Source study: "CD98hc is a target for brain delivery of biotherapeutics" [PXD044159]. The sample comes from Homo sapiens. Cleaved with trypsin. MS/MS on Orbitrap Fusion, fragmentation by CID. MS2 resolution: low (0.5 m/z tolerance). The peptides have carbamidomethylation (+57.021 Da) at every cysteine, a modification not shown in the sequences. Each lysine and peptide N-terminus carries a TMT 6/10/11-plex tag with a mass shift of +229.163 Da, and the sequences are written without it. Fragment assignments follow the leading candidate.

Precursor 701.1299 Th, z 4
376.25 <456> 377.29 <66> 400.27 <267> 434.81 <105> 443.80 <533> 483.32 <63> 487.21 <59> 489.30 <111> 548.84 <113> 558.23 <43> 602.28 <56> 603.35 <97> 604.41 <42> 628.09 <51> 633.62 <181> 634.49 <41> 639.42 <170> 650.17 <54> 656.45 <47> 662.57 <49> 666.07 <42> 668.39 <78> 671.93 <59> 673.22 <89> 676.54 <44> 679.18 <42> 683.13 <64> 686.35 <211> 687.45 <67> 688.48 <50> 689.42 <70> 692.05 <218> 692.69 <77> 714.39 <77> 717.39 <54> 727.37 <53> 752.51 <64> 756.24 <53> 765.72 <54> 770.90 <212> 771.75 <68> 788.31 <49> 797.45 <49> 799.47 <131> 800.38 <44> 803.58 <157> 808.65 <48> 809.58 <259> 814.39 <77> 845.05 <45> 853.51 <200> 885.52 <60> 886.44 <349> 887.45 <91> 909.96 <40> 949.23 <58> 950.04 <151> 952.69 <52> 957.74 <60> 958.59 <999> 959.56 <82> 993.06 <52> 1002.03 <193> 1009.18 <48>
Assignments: {"376.25": "y1", "489.30": "y2", "603.35": "y3", "717.39": "y4", "752.51": "y11 2+", "853.51": "y13 2+", "909.96": "y14 2+", "958.59": "y15 2+", "1002.03": "y16 2+", "487.21": "b3", "558.23": "b4", "686.35": "b5", "799.47": "b6", "400.27": "b6 2+", "886.44": "b7", "443.80": "b7 2+", "548.84": "b9 2+", "668.39": "b5-H2O", "377.29": "y1 isotope", "604.41": "y3 isotope", "687.45": "b5 isotope", "800.38": "b6 isotope", "887.45": "b7 isotope"}
Peptide: ASVAQLSPLDSETLENEANNIK (near certain)
Modifications: only the fixed ones
Formula: C114[13C]8H203N29[15N]2O43
Theoretical neutral mass: 2800.4860 Da
Precursor mass error: +1.6 ppm
Intensity explained: 56%
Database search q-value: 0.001
From protein: Laminin subunit gamma-1 (LAMC1, P11047)
Position in protein: 1269-1290
Observed mass: 2800.490 Da
Residues whose order the peaks leave open: A1-V3, D10-S11, E12-A18